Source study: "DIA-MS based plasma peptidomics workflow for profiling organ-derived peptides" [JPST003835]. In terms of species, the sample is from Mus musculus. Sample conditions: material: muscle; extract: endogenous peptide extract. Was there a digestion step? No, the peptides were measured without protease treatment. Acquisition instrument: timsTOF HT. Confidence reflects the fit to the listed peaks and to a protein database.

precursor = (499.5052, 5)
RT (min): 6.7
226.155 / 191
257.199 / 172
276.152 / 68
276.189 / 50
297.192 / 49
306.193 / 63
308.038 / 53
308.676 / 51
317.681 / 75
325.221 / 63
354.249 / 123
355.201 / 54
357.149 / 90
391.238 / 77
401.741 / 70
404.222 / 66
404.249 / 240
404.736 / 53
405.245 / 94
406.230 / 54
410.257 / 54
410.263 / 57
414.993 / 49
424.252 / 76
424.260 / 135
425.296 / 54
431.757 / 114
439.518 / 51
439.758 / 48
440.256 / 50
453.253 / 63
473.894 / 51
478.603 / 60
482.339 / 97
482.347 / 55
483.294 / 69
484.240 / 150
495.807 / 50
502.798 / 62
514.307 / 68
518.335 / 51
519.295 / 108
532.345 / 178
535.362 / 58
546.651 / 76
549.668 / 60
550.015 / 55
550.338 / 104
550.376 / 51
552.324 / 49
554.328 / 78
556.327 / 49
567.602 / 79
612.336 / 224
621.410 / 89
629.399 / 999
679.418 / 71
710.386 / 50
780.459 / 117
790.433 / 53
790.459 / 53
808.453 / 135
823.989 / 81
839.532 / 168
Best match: PEAPKKPVPEEKKPVPIPKKKE, strong
Elemental formula: C116H197N29O31 | Theoretical neutral mass: 2492.4730 Da | Error: +6.6 ppm | Intensity explained: 48% | Bonds covered: 8 of 21 | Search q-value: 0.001 | Stretches of unproven order: P1-V8, P9-K13, P16-I17, K21-E22
Peak labels: 276.152 [y2] | 404.249 [y3] | 532.345 [y4] | 629.399 [y5] | 839.532 [y7] | 518.335 [y9²⁺] | 823.989 [y14²⁺] | 549.668 [y14³⁺] | 424.252 [b8²⁺] | 519.295 [b14³⁺] | 552.324 [b15³⁺] | 306.193 [y5-H2O²⁺] | 317.681 [b6-NH3²⁺] | 297.192 [APK internal] | 325.221 [KPV internal] | 354.249 [PKK internal] | 482.347 [PKKK internal] | 483.294 [EKKP internal] | 484.240 [PEEK internal] | 612.336 [PEEKK internal]